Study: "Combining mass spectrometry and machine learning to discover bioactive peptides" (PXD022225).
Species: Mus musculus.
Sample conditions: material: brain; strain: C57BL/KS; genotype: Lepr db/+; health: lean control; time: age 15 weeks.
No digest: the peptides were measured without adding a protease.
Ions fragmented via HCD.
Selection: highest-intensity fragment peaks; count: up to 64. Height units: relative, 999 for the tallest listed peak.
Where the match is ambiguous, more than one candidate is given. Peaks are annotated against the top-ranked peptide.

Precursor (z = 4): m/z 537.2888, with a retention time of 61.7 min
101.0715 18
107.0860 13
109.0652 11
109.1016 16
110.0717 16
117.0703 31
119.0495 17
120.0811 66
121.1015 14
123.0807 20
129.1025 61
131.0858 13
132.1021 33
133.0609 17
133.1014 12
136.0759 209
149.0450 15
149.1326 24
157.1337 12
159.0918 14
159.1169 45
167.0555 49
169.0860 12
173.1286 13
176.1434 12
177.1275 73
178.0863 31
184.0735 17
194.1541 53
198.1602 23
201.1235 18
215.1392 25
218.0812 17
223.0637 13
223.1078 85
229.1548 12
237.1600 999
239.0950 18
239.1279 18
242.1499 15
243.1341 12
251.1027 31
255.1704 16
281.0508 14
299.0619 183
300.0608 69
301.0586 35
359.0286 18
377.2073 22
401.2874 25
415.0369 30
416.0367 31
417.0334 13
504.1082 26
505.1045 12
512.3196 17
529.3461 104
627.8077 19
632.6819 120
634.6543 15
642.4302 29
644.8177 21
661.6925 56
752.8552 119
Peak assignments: imm. Q 101.0715, y1 132.1021, imm. Y 136.0759, a2 223.1078, b2 251.1027, y3 401.2874, y4-NH3 512.3196, y4 529.3461, y16+++ 632.6819, b16+++ 634.6543, y5 642.4302, b11++ 644.8177, y17+++ 661.6925, b13++ 752.8552
Hits:
#1 YSPRTPDRVSETDIQRLL - 90%
Modified residues: none
Monoisotopic mass: 2145.1178 Da
Explained intensity: 27%
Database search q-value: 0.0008
Organism: Mus musculus
Order not fixed by the main ion series: P3-E11, T12-D13